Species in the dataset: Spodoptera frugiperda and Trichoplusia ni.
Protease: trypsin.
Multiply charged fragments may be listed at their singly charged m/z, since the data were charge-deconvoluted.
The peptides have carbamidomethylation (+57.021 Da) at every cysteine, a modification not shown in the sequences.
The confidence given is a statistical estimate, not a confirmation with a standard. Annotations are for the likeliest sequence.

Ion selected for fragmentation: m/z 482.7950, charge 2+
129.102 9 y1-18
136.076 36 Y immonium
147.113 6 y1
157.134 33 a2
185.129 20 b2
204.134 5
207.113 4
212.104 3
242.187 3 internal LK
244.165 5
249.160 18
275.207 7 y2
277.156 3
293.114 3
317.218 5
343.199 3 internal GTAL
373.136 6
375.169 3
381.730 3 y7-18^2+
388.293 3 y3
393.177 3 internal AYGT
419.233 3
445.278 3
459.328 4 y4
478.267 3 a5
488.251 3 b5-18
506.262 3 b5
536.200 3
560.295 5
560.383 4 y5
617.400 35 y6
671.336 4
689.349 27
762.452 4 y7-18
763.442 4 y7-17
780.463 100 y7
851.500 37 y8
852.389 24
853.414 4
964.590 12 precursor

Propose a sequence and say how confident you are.
LAYGTALKK (high, 99%)